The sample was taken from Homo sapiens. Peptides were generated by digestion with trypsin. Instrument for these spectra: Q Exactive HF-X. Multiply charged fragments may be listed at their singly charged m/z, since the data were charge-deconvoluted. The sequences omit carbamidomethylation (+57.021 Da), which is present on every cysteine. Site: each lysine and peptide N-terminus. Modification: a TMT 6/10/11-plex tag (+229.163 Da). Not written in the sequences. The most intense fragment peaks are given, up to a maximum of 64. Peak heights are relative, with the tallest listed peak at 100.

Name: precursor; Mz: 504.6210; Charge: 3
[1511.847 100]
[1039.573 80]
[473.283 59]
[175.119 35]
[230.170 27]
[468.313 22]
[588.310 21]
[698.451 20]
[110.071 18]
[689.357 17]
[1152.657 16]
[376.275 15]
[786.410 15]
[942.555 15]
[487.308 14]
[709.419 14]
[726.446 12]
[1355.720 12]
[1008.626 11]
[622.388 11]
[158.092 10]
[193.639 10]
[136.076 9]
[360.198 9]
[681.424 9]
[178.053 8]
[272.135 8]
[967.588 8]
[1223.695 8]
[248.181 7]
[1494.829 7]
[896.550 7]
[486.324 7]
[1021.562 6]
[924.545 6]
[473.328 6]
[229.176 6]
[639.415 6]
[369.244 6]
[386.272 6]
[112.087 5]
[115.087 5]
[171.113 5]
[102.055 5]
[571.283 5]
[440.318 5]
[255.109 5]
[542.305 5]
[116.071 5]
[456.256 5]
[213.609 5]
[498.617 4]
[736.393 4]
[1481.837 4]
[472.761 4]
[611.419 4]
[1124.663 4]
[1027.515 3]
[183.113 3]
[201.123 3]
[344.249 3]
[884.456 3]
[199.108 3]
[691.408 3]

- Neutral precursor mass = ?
  1510.841 Da, found by subtracting 1.00728 from the m/z and multiplying the difference by 3.

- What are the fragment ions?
  y1 at 175.119; y3 at 360.198; y4 at 473.283; y5 at 588.310; y6 at 689.357; y7 at 786.410; y10 at 1027.515; b1 at 386.272; b1 2+ at 193.639; b4 at 639.415; b5 at 726.446; b7 at 924.545; b8 at 1039.573; b9 at 1152.657; b10 at 1223.695; y1-NH3 at 158.092; y2-NH3 at 272.135; y4-NH3 at 456.256; y5-NH3 at 571.283; b2-NH3 at 468.313; b4-NH3 at 622.388; b5-NH3 at 709.419; b8-H2O at 1021.562; a4 at 611.419; a5 at 698.451; a7 at 896.550; a9 at 1124.663; precursor-H2O 3+ at 498.617; precursor at 1511.847; internal PT-CO at 171.113; internal PT at 199.108; imm R-NH3 at 112.087; intact tag at 230.170

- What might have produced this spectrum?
  RVPGSPTN[+0.9840]LANR
Estimated confidence: 99%